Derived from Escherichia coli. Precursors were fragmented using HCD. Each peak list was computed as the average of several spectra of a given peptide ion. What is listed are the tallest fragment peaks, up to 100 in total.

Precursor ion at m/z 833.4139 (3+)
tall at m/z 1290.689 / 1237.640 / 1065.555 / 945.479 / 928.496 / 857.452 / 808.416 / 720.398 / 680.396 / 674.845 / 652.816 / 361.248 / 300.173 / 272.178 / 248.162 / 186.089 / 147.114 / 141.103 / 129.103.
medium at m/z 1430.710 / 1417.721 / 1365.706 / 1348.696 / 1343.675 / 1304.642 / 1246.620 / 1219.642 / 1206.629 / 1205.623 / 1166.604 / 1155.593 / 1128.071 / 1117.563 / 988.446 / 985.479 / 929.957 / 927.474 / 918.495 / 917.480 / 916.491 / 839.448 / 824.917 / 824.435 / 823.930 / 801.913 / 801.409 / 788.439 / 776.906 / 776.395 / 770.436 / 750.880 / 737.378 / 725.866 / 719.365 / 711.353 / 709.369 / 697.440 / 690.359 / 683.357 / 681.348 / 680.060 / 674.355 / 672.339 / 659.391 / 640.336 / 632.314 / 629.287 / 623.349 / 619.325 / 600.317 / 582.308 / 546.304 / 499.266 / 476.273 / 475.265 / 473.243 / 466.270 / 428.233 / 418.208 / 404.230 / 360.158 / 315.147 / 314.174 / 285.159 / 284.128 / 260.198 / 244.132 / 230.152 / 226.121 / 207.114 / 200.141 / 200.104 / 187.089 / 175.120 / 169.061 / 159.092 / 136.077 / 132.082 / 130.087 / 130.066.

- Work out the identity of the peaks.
  175.120 = y1 | 404.230 = y3 | 475.265 = y4 | 546.304 = y5 | 659.391 = y6 | 788.439 = y7 | 916.491 = y8 | 1117.563 = y10 | 1246.620 = y11 | 1343.675 = y12 | 672.339 = y12^2+ | 1430.710 = y13 | 929.957 = y16^2+ | 1128.071 = y20^2+ | 244.132 = b2 | 640.336 = b6 | 1155.593 = b10 | 770.436 = y7-H2O | 226.121 = b2-H2O | 725.866 = b13-H2O^2+ | 159.092 = immonium W

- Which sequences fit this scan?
  KDPDALKNWSPESNQEIAATQR
Probability correct: 99%
Runners-up: -

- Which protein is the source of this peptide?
  Ribosomal RNA small subunit methyltransferase F (rsmF, P76273), residues 205 to 226.

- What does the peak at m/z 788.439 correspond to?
  Identity of m/z 788.439: y7 - the last 7 residues (EIAATQR), charge 1+.

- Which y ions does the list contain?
  y1, y3, y4, y5, y6, y7, y8, y10, y11, y12, y13, y16 and y20.